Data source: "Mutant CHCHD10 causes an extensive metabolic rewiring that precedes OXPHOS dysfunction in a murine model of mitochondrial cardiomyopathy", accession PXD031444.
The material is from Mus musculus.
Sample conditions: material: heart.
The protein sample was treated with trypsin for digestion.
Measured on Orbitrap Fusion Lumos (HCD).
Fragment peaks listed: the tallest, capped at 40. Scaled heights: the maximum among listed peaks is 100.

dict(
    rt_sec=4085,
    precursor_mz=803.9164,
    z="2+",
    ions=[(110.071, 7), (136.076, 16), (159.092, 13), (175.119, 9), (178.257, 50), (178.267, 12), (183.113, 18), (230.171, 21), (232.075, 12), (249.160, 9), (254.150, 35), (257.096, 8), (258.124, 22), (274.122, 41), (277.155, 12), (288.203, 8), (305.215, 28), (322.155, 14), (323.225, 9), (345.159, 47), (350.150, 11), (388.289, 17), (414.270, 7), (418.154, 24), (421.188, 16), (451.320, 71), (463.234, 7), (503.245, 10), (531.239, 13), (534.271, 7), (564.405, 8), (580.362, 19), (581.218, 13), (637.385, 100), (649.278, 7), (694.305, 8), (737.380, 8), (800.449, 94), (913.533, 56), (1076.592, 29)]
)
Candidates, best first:
* LC[+57.0215]AWYLYGEK[+304.2071] (confidence 0.99)
PTMs: carbamidomethylation on C2 and a TMTpro tag on K10 | Elemental formula: C70[13C]7H112N14[15N]2O19S | Error: -0.2 ppm | Explained intensity: 76% | From protein: Malonyl-CoA decarboxylase, mitochondrial (Mlycd, Q99J39) | Location: 400-409 | Residues the ladder does not order: L1-C2
Fragment matches: y3+ = 637.39 | y4+ = 800.45 | y1+ = 451.32 | y5+ = 913.53 | b3+ = 345.16 | b2+ = 274.12 | y6+ = 1076.59 | cleaved tag = 305.22 | int(C[+57.0215]AW) = 418.15 | int(AW) = 258.12 | y2+ = 580.36 | int(AWY) = 421.19 | imm. Y = 136.08 | int(WY-CO) = 322.16 | int(C[+57.0215]AWY) = 581.22 | imm. W = 159.09 | b4+ = 531.24 | int(YL) = 277.16 | int(C[+57.0215]A) = 232.08 | int(WY) = 350.15 | a4+ = 503.25 | int(YL-CO) = 249.16 | b5+ = 694.31 | int(AWYL) = 534.27 | int(WYL) = 463.23